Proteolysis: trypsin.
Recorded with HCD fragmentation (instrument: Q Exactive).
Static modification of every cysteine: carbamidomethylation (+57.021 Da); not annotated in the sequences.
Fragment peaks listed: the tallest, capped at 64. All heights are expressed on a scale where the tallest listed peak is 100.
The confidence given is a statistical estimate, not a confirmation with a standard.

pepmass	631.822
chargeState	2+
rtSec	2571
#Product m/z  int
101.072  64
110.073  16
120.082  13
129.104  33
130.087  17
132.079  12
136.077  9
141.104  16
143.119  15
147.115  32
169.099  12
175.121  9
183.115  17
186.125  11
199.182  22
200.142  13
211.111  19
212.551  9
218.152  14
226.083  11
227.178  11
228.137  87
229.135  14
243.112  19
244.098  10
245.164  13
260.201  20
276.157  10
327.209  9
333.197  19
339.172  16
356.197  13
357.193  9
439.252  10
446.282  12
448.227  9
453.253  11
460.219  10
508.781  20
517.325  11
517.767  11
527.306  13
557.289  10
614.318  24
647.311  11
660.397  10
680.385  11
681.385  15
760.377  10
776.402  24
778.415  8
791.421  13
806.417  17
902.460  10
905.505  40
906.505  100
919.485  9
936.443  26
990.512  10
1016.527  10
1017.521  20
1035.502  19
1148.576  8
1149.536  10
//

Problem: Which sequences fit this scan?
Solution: INVCSQLDWK
Confidence in the match: 99%

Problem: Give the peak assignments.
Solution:
147.115 y1
333.197 y2
448.227 y3
776.402 y6
936.443 y7
1035.502 y8
1149.536 y9
228.137 b2
327.209 b3
129.104 y1-18
130.087 y1-17
211.111 b2-17
200.142 a2
101.072 imm(Q)